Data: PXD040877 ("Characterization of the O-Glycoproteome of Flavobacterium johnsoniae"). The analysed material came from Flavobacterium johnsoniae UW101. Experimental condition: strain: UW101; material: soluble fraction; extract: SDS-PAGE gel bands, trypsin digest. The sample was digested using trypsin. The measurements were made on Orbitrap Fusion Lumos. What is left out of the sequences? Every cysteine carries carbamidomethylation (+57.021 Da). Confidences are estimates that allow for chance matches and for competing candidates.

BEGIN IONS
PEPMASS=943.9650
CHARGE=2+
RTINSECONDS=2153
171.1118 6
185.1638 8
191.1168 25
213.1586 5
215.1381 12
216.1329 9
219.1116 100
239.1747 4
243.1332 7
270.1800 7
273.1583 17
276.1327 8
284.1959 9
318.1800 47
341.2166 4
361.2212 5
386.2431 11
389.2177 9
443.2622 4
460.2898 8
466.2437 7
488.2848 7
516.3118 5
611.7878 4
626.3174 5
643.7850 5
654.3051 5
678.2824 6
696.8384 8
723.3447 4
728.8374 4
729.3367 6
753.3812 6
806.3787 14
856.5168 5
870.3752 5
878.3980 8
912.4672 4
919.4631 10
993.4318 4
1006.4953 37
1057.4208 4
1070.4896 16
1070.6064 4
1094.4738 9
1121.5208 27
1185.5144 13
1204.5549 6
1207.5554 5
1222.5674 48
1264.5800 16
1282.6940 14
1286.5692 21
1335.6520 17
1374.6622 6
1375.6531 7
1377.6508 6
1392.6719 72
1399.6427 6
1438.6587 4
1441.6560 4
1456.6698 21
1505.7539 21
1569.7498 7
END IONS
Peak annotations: 191.1168 a2, 219.1116 b2, 270.1800 int(VLG), 284.1959 int(AVL), 318.1800 b3, 341.2166 int(AVLG), 460.2898 a5, 466.2437 y3, 488.2848 b5, 611.7878 y10-CH4SO^2, 643.7850 y10^2, 696.8384 y12-CH4SO^2, 723.3447 y5, 728.8374 y12^2, 729.3367 y12^2 isotope, 806.3787 y6-CH4SO, 870.3752 y6, 919.4631 y7-CH4SO, 1006.4953 y8-CH4SO, 1070.4896 y8, 1121.5208 y9-CH4SO, 1185.5144 y9, 1222.5674 y10-CH4SO, 1286.5692 y10, 1335.6520 y11-CH4SO, 1392.6719 y12-CH4SO, 1399.6427 y11, 1438.6587 y12-H2O, 1456.6698 y12, 1505.7539 y13-CH4SO, 1569.7498 y13
Candidate: FAVLGLTDSLM[Oxidation]QEM[Dioxidation]RK
ID confidence: 0.85
Other candidates: something else (prob. 0.15)
Formula: C80H135N21O27S2
Precursor error: -6.5 ppm
Bond coverage: 10 of 15
From protein: Short-chain dehydrogenase/reductase SDR (Fjoh_5037, A5F9T3)
Protein's organism: Flavobacterium johnsoniae
Observed mass: 1885.915 Da
Order not shown by the fragments: F1-A2, S9-L10, Q12-E13, M14-K16